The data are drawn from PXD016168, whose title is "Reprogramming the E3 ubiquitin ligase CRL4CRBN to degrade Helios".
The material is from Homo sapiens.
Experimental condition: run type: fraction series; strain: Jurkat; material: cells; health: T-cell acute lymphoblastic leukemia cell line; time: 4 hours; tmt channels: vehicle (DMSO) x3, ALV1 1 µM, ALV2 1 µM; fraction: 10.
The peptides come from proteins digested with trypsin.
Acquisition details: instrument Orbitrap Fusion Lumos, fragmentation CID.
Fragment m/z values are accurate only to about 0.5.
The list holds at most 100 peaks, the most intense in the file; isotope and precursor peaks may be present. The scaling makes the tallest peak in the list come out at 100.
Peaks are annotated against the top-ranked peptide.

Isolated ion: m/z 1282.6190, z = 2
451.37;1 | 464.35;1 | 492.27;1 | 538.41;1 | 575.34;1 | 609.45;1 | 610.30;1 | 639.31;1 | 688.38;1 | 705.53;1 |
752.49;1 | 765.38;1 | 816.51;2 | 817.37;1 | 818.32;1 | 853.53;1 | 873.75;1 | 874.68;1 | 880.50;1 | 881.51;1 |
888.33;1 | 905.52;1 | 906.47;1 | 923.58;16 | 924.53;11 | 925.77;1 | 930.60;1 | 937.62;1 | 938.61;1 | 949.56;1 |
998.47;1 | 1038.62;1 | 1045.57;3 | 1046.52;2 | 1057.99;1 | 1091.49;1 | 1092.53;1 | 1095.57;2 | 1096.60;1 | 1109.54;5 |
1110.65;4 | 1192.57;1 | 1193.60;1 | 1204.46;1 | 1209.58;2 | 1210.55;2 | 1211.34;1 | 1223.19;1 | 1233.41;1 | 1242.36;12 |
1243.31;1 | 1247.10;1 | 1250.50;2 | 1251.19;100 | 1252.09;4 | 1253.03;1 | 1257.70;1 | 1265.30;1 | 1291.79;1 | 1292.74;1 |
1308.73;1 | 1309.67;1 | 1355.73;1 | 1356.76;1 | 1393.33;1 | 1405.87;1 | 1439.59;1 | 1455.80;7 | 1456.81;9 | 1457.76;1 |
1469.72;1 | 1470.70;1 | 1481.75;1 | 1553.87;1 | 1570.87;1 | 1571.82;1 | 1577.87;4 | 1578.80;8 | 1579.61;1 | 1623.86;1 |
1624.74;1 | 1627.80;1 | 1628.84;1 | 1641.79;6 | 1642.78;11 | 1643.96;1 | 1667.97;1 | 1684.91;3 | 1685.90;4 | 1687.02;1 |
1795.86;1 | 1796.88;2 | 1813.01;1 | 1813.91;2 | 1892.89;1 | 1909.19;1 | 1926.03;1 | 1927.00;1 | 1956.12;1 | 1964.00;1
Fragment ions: 923.58 is y9; 924.53 is y9 isotope; 1109.54 is b8; 1455.80 is y14; 1641.79 is b13; 1684.91 is y17
Best match: (+229.16)-DFM(+15.99)IQGGDFVNGDGTGVASIYR (90%)
Modifications: a TMT 6/10/11-plex tag on the N-terminus and oxidation on M3
Chemical formula: C109[13C]4H171N28[15N]O37S
Calculated mass: 2563.2216 Da
Mass error: +0.7 ppm
Share of listed intensity explained: 17%
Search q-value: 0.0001
Taxon: Homo sapiens
Observed mass: 2563.223 Da
Order not fixed by the main ion series: D1-Q5, G6-D8, F9-D13, G14-R22